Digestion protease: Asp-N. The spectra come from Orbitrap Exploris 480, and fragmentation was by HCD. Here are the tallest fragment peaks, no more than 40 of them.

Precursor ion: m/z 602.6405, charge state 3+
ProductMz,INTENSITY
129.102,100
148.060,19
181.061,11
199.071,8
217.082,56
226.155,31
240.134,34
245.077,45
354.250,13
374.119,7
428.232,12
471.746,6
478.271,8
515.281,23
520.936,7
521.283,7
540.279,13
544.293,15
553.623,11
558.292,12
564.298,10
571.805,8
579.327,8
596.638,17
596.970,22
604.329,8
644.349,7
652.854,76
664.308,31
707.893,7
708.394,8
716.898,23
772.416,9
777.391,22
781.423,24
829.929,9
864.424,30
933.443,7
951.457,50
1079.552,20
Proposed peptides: {"DEEKPKKSSLC[Carbamidomethyl]RTVE": 0.99}
PTMs: carbamidomethylation on C11 | Formula: C74H128N22O28S | Precursor error: +0.4 ppm | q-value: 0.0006 | Observed mass: 1804.900 Da | Cleavage: one end was not made by the enzyme | Residues whose order the peaks leave open: C11-V14
Ion assignments: y1 = 148.060, a2 = 217.082, internal KP = 226.155, b2 = 245.077, internal KPK = 354.250, b3 = 374.119, b7^2 = 428.232, b8^2 = 471.746, y12^3 = 478.271, y13^3 = 521.283, y9^2 = 540.279, y14^3 = 564.298, b10^2 = 571.805, precursor-H2O^3 = 596.638, precursor-NH3^3 = 596.970, y10^2 = 604.329, y11^2 = 652.854, y5 = 664.308, y12-H2O^2 = 707.893, y12-NH3^2 = 708.394, y12^2 = 716.898, y13-H2O^2 = 772.416, y6 = 777.391, y13^2 = 781.423, b14^2 = 829.929, y7 = 864.424, y8-H2O = 933.443, y8 = 951.457, y9 = 1079.552